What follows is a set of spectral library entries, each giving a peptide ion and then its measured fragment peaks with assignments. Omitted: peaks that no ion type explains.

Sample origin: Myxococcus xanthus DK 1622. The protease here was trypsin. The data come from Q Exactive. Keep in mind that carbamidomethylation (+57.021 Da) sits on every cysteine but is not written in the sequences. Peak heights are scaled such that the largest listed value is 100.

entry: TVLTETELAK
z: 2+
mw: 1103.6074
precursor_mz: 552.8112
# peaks
84.045, 4 = imm E-18; 84.082, 2 = imm K-17
86.097, 31 = imm L/I; 102.055, 11 = imm E
129.103, 7 = y1-18; 130.086, 2 = y1-17
147.113, 5 = y1; 173.129, 100 = a2
183.113, 4 = b2-18; 185.165, 3 = internal VL-28
187.144, 4 = internal LT-28; 201.123, 37 = b2
213.086, 3 = internal TE-18; 213.160, 2 = internal VL
215.139, 4 = internal LT; 218.150, 4 = y2
231.096, 3 = internal TE; 314.208, 2 = b3
326.168, 3 = internal LTE-18; 331.234, 4 = y3
344.182, 3 = internal LTE; 460.278, 2 = y4
561.327, 6 = y5; 690.367, 6 = y6
773.404, 3 = y7-18; 791.415, 16 = y7
886.480, 2 = y8-18; 904.498, 25 = y8
Confidence: near certain

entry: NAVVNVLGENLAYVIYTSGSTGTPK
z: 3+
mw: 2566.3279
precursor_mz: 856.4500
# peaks
185.165, 7 = internal VL-28; 186.087, 49 = b2
187.072, 5 = internal GE; 207.114, 21 = internal AY-28
213.160, 6 = internal VL; 214.119, 12 = internal VN
226.155, 17 = y2-18; 235.107, 20 = internal AY
235.145, 7 = internal YV-28; 244.166, 96 = y2
257.161, 11 = a3; 263.138, 17 = internal YV
285.156, 94 = b3; 299.171, 6 = internal NLA
301.115, 5 = internal GEN; 313.187, 16 = internal VVN
327.203, 6 = y3-18; 345.213, 32 = y3
384.224, 45 = b4; 414.198, 6 = internal LGEN
498.269, 16 = b5; 580.312, 18 = b6-17
590.317, 16 = y6; 597.337, 33 = b6
647.337, 52 = y7; 693.395, 14 = b7-17
710.420, 15 = b7; 716.366, 13 = y8-18
734.368, 59 = y8; 817.406, 6 = y9-18
835.415, 77 = y9; 896.480, 5 = b9
980.476, 16 = y10-18; 993.492, 7 = b10-17
998.479, 100 = y10; 1010.530, 24 = b10
1093.554, 6 = y11-18; 1106.584, 6 = b11-17
1111.562, 63 = y11; 1123.610, 13 = b11
1177.625, 12 = b12-17; 1192.625, 12 = y12-18
1194.651, 32 = b12; 1210.622, 24 = y12
1357.701, 22 = b13; 1373.704, 25 = y13
Confidence: near certain

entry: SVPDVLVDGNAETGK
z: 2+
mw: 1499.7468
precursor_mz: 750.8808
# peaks
129.102, 34 = y1-18; 130.086, 8 = y1-17
147.113, 22 = y1; 159.113, 37 = a2
169.097, 6 = b2-18; 187.107, 17 = b2
204.135, 6 = y2; 284.160, 8 = b3
305.181, 17 = y3; 312.155, 89 = internal VPD
425.239, 37 = internal PDVL; 524.306, 17 = internal PDVLV
657.826, 18 = y13^2; 676.325, 19 = y7
791.353, 100 = y8; 890.416, 56 = y9
1003.505, 41 = y10; 1102.575, 16 = y11
Confidence: near certain